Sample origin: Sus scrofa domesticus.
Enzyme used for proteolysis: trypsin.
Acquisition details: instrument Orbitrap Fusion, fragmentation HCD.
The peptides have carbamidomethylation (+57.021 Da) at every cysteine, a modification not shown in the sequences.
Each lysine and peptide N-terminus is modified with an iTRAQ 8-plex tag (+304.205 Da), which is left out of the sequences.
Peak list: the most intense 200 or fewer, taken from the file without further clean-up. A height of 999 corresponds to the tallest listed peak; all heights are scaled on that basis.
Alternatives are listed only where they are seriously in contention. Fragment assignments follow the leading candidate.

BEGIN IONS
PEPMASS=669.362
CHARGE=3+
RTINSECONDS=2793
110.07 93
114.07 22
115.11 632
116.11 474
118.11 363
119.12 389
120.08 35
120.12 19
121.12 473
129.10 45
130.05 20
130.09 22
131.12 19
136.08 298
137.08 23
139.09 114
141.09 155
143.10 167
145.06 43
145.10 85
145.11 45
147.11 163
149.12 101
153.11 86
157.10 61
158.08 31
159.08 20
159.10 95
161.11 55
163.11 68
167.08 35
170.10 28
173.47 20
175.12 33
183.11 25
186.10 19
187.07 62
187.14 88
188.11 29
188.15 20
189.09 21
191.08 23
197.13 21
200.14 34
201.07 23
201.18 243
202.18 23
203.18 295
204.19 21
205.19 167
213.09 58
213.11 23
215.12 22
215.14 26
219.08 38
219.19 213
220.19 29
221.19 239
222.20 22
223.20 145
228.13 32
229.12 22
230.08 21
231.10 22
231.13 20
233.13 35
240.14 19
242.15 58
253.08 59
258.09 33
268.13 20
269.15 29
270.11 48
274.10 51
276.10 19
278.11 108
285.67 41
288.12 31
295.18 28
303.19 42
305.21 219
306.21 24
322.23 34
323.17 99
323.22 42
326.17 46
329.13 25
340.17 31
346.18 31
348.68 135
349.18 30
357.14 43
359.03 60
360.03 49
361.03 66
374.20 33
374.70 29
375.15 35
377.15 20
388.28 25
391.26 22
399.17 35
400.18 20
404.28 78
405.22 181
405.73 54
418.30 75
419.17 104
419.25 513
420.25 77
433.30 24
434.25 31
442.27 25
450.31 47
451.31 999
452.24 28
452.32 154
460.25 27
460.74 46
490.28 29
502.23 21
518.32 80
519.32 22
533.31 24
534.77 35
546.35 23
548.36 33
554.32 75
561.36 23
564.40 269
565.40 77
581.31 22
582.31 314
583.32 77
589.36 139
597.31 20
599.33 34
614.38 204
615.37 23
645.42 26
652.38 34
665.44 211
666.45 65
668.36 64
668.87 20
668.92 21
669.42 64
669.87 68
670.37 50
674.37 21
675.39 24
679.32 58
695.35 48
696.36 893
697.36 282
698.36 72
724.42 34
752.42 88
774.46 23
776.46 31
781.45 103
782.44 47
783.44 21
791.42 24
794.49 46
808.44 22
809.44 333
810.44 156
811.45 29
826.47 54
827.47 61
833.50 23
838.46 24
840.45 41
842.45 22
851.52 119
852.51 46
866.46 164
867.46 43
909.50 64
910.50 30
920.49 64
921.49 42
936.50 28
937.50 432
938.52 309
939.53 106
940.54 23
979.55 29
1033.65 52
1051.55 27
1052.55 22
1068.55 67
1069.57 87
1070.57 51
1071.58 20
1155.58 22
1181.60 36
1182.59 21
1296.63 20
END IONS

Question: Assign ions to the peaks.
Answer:
- 451.31: y1 +K
- 564.40: y2 +L
- 665.44: y3 +T
- 794.49: y4 +E
- 851.52: y5 +G
- 1069.57: y7 +MS
- 599.33: y8(2+) +Q
- 419.25: b1 +N
- 582.31: b2 +Y
- 696.36: b3 +N
- 809.44: b4 +L
- 937.50: b5 +Q
- 1068.55: b6 +M
- 1155.58: b7 +S
- 833.50: y5-H2O
- 679.32: b3-NH3
- 791.42: b4-H2O
- 391.26: a1
- 554.32: a2
- 781.45: a4
- 909.50: a5
- 145.06: internal-SG
- 159.08: internal-GE-CO
- 187.07: internal-GE
- 187.14: internal-TL-CO
- 191.08: internal-MS-CO
- 197.13: internal-TL-H2O
- 200.14: internal-NL-CO
- 201.07: internal-MS-H2O
- 213.09: internal-ET-H2O
- 215.14: internal-TL
- 219.08: internal-MS
- 228.13: internal-NL
- 231.10: internal-ET
- 242.15: internal-LQ
- 276.10: internal-MSG
- 278.11: internal-YN
- 288.12: internal-GET
- 375.15: internal-SGET
- 136.08: imm(Y)
- 115.11: reporter
- 116.11: reporter
- 118.11: reporter
- 119.12: reporter
- 120.12: reporter
- 121.12: reporter
- 137.08: imm(Y) 13C
- 188.15: internal-TL-CO 13C
- 420.25: b1 13C
- 452.32: y1 13C
- 565.40: y2 13C
- 583.32: b2 13C
- 666.45: y3 13C
- 697.36: b3 13C
- 698.36: b3 13C2
- 810.44: b4 13C
- 811.45: b4 13C2
- 852.51: y5 13C
- 910.50: a5 13C
- 1070.57: y7 13C
- 1071.58: y7 13C2

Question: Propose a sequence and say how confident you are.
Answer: NYNLQMSGETLK
Chance of being right: 99%

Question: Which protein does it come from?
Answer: Ryanodine receptor 1 (RYR1, P16960), residues 919 to 930; the same sequence is also encoded elsewhere (other genes: 7).

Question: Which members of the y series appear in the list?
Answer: y1, y2, y3, y4, y5, y7 and y8.

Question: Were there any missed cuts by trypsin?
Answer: None.

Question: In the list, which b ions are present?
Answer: b1, b2, b3, b4, b5, b6 and b7.